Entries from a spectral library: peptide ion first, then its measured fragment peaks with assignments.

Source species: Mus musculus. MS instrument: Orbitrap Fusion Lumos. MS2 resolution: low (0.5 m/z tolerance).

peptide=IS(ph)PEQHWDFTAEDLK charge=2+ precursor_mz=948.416
- (129.1 : 670) "y1-H2O"
- (130.1 : 425)
- (136.1 : 999)
- (137.1 : 169)
- (147.1 : 715) "y1"
- (167.1 : 480)
- (183.1 : 131) "b2-H3PO4"
- (195.1 : 396)
- (201.2 : 215)
- (213.1 : 125)
- (223.1 : 121)
- (227.1 : 218)
- (242.2 : 159) "y2-H2O"
- (249.1 : 182)
- (260.2 : 832) "y2"
- (261.2 : 218)
- (296.2 : 172)
- (302.1 : 162)
- (306.1 : 118)
- (307.1 : 118)
- (315.2 : 127)
- (316.1 : 222)
- (324.1 : 284)
- (330.1 : 124)
- (341.2 : 164)
- (355.1 : 143)
- (375.2 : 259) "y3"
- (403.1 : 129)
- (417.2 : 216)
- (421.2 : 128)
- (428.2 : 120)
- (439.2 : 163)
- (452.2 : 276)
- (486.2 : 134) "y4-H2O"
- (504.3 : 171) "y4"
- (545.3 : 327)
- (546.3 : 235)
- (550.2 : 162)
- (561.1 : 297)
- (562.2 : 130)
- (575.2 : 223) "y5"
- (589.2 : 358)
- (590.3 : 123)
- (646.3 : 145)
- (674.3 : 247) "b6-H3PO4"
- (676.3 : 180) "y6"
- (678.3 : 163)
- (687.2 : 132)
- (775.4 : 170)
- (808.4 : 119) "y13++"
- (823.4 : 224) "y7"
- (848.4 : 137)
- (857.1 : 362)
- (890.4 : 251)
- (891.3 : 202)
- (899.7 : 122) "precursor-H3PO4++"
- (938.5 : 267) "y8"
- (939.5 : 166)
- (1002.5 : 149)
- (1037.4 : 164)
- (1120.5 : 134)
- (1124.6 : 346) "y9"
- (1125.5 : 220) "y9 isotope"
- (1261.6 : 172) "y10"
ID confidence: near certain, 99%

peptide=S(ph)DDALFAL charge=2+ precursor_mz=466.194
- (130.0 : 145)
- (132.1 : 685) "y1"
- (136.0 : 999)
- (152.1 : 264)
- (157.1 : 220)
- (158.1 : 115)
- (185.2 : 186) "b2-H3PO4 or y2-H2O"
- (191.1 : 182)
- (195.0 : 120)
- (203.1 : 520) "y2"
- (219.1 : 147)
- (223.1 : 168)
- (233.1 : 139)
- (250.1 : 116)
- (252.2 : 115)
- (254.1 : 111)
- (261.0 : 230)
- (268.1 : 110)
- (270.0 : 114)
- (280.2 : 126)
- (282.1 : 176)
- (300.1 : 867) "b3-H3PO4"
- (301.2 : 229)
- (308.9 : 154)
- (317.2 : 142)
- (325.0 : 144)
- (328.2 : 158)
- (331.1 : 120)
- (332.1 : 144)
- (336.4 : 131)
- (338.0 : 121)
- (343.1 : 133)
- (345.2 : 154)
- (345.9 : 132)
- (347.1 : 107)
- (351.6 : 145)
- (353.6 : 280)
- (361.3 : 113)
- (368.3 : 169)
- (369.1 : 283)
- (371.1 : 841) "b4-H3PO4"
- (371.9 : 218) "b4-H3PO4 isotope"
- (383.1 : 116)
- (393.2 : 118)
- (397.2 : 153)
- (398.2 : 329) "b3"
- (403.0 : 107)
- (406.8 : 112)
- (412.2 : 120)
- (414.7 : 106)
- (420.1 : 173)
- (432.9 : 160)
- (438.2 : 277)
- (448.3 : 302)
- (449.1 : 115)
- (452.0 : 237)
- (457.1 : 126)
- (469.2 : 394) "b4"
- (484.2 : 499) "b5-H3PO4"
- (485.3 : 309)
- (518.2 : 106)
- (532.1 : 138)
- (569.1 : 142)
- (631.3 : 143)
ID confidence: near certain, 99%